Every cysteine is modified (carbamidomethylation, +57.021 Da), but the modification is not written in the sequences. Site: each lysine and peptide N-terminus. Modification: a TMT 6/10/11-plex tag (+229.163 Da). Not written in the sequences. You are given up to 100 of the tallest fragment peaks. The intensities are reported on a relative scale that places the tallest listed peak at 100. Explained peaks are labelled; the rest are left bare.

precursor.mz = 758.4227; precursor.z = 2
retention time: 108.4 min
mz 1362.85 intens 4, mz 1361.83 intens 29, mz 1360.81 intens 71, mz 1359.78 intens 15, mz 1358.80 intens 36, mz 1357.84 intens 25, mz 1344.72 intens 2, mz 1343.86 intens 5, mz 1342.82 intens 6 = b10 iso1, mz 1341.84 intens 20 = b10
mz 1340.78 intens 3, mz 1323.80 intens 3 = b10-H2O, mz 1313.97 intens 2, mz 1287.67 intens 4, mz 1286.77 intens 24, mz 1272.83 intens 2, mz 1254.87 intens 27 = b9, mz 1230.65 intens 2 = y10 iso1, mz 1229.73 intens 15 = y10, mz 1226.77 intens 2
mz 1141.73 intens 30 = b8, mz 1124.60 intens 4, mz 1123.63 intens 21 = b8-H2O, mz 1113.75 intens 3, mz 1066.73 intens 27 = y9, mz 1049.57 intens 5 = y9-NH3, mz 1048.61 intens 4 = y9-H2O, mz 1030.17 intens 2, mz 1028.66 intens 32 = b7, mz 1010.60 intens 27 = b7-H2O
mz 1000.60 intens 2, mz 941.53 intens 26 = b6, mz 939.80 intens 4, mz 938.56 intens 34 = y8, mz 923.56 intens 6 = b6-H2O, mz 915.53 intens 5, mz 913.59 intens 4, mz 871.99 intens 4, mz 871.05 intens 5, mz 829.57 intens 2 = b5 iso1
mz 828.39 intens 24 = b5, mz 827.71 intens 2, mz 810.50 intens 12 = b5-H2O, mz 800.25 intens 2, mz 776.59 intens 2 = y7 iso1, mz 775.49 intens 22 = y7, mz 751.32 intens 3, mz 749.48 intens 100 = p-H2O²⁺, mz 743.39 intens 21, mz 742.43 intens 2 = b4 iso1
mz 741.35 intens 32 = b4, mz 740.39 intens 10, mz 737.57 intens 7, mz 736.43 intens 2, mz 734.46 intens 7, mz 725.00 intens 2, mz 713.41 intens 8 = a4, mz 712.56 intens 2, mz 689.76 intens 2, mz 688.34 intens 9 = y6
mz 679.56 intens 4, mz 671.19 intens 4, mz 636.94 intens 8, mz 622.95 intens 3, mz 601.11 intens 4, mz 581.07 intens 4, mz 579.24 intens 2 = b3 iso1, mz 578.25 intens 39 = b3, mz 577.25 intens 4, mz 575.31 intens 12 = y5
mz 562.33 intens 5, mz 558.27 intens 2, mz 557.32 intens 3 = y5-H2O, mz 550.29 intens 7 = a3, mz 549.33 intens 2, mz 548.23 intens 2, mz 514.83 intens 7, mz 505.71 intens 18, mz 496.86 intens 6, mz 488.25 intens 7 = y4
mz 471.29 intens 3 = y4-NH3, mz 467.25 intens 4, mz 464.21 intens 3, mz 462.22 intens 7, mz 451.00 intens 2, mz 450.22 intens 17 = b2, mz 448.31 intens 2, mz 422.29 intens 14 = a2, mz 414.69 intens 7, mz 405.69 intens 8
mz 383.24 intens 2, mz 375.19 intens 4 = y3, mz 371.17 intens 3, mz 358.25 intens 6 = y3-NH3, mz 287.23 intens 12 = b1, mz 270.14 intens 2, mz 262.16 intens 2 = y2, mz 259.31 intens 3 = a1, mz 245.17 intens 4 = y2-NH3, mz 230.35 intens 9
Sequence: GYQYSLSLLSR (99%)
Modifications: only the fixed ones
Elemental formula: C66[13C]4H111N16[15N]O20
Calculated monoisotopic mass: 1514.8296 Da
Precursor error: +0.8 ppm
Share of listed intensity explained: 59%
Bond coverage: 10 of 10
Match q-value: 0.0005
Organism: Paratrimastix pyriformis
Cleavage: one end was not made by the enzyme

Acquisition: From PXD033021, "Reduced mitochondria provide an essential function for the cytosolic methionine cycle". The sample under study is from Paratrimastix pyriformis. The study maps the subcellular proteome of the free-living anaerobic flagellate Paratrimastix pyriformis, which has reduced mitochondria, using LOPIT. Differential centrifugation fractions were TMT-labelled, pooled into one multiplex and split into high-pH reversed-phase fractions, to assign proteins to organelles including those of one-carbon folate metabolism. Recorded for this sample: material: cells; tmt channels: differential centrifugation subcellular fractions (LOPIT). Digestion enzyme: trypsin. Measured on Orbitrap Fusion (CID). Fragment m/z values are accurate only to about 0.5.